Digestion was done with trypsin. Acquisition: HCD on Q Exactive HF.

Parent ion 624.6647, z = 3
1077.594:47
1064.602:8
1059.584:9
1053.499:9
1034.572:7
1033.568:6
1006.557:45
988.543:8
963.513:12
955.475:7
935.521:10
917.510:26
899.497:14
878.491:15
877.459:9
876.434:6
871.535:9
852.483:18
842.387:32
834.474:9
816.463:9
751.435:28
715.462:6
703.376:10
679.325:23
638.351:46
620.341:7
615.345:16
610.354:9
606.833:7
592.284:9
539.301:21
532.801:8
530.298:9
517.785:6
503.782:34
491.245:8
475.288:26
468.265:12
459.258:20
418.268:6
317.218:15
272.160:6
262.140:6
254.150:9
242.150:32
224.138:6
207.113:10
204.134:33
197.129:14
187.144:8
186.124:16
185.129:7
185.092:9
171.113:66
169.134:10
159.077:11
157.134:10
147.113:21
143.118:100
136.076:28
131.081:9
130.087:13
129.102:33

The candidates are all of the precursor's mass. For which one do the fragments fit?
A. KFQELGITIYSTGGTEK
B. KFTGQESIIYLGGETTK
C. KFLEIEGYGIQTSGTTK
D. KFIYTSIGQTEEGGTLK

A, namely KFQELGITIYSTGGTEK. Tally of matched b and y ions: 9 for A, 2 for B, 1 for C and 3 for D.

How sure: 99%
Peak labels:
129.102 → y1-H2O
130.087 → y1-NH3
136.076 → Y immonium
147.113 → y1
459.258 → b8²⁺
491.245 → y5
679.325 → y7
703.376 → b6
816.463 → b7
842.387 → y8
899.497 → b8-H2O
917.510 → b8
955.475 → y9